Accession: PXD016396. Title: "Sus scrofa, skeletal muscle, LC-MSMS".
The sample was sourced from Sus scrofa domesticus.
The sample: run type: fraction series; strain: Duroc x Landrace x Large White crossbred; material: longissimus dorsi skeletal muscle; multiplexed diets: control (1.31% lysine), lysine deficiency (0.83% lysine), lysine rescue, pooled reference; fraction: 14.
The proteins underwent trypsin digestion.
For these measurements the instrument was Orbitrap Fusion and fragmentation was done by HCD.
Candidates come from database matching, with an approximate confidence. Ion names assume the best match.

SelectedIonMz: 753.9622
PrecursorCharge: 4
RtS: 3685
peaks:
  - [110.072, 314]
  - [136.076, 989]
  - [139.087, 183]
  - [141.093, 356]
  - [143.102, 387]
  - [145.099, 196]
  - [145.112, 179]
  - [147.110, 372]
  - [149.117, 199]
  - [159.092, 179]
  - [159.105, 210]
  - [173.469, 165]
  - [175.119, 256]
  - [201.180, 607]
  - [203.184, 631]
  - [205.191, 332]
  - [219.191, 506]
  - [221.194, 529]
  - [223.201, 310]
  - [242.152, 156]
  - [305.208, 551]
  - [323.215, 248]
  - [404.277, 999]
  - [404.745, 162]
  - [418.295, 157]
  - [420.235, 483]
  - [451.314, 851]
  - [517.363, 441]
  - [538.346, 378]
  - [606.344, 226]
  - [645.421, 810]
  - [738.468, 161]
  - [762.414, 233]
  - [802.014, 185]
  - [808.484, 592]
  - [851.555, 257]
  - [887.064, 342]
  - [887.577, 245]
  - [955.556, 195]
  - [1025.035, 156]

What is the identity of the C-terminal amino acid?
Lysine, symbol K.

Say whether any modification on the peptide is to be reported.
Yes, report an iTRAQ 8-plex tag on the N-terminus, an iTRAQ 8-plex tag on K14, an iTRAQ 8-plex tag on K15 and an iTRAQ 8-plex tag on K16.

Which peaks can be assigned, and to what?
451.31 (y1+ +K(itraq8)); 802.01 (y6++); 851.56 (y7++ +V); 887.06 (y8++ +A); 404.28 (b1+ +(itraq8)-V); 517.36 (b2+ +I); 645.42 (b3+ +Q); 808.48 (b4+ +Y); 955.56 (b5+ +F); 136.08 (immonium Y)

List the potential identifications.
(itraq8)-VIQYFATIAVTGEK(itraq8)K(itraq8)K(itraq8) 99%

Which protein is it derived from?
Myosin-2 (MYH2, Q9TV63), residues 192 to 207; the same sequence is also encoded elsewhere (other genes: 5).

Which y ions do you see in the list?
y1, y6, y7 and y8.

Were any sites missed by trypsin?
Cleavage did not occur after K14 and K15; the total is 2.

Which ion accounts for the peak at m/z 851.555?
Peak at m/z 851.555, assigned y7++: the last 7 residues (VTGEKKK), charge 2+.